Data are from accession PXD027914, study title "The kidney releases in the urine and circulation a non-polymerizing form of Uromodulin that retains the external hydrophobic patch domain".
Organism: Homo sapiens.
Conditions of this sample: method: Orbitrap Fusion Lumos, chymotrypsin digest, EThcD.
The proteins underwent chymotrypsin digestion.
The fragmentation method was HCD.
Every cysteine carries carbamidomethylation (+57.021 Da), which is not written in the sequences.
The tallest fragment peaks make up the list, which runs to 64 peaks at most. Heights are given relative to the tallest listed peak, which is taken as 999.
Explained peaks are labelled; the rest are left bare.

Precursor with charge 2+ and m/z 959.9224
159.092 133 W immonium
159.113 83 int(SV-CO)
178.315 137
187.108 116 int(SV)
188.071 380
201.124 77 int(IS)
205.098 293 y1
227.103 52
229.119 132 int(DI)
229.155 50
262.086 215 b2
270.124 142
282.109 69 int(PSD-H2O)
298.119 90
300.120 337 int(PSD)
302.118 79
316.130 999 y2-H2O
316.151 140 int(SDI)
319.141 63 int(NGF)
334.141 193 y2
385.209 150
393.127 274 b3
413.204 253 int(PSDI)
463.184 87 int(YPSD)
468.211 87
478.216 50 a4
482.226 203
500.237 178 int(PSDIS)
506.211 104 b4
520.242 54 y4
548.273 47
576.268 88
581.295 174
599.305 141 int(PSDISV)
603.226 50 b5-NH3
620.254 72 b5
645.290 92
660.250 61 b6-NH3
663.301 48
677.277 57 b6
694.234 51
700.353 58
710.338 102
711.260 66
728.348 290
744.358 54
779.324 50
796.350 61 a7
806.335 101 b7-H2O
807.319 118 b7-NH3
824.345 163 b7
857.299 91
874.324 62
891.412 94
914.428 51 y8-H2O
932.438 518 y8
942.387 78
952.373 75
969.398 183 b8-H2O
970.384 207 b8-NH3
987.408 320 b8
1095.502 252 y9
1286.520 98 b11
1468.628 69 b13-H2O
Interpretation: TCMINGFYPSDISVEW [99%]
Modifications: only the fixed ones; Chemical formula: C86H123N19O27S2; Monoisotopic mass: 1917.8277 Da; Error: +1.3 ppm; Intensity explained: 69%; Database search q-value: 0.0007; Measured neutral mass: 1917.830 Da; Order not shown by the fragments: T1-C2, P9-D11, S13-V14